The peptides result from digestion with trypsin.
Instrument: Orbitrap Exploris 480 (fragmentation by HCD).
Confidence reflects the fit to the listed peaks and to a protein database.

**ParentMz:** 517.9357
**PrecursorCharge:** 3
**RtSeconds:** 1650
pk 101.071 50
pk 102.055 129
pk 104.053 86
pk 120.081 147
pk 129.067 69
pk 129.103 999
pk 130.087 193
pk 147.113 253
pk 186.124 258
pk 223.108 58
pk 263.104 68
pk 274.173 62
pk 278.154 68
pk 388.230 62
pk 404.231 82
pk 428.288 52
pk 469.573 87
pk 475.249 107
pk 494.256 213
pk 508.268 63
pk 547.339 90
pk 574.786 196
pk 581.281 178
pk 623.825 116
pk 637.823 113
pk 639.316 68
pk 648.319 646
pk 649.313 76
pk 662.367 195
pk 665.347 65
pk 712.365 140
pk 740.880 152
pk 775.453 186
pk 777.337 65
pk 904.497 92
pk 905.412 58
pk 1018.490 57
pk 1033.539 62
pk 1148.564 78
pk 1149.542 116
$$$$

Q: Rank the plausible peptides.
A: AGKFDEELDRLMK
Posterior probability: 99%

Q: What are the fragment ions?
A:
101.071	a2
102.055	immonium E
104.053	immonium M
120.081	b3-H2O(2+)
129.067	b2
129.103	y1-H2O
130.087	y1-NH3
147.113	y1
186.124	int GK
263.104	int FD
274.173	y4(2+)
278.154	y2
388.230	y6(2+)
404.231	b4
475.249	y11(3+)
494.256	y12(3+)
508.268	y8-H2O(2+)
547.339	y4
574.786	y9(2+)
581.281	b10(2+)
637.823	b11(2+)
639.316	y10-H2O(2+)
648.319	y10(2+)
662.367	y5
712.365	y11(2+)
740.880	y12(2+)
775.453	y6
777.337	b7
904.497	y7
1033.539	y8
1148.564	y9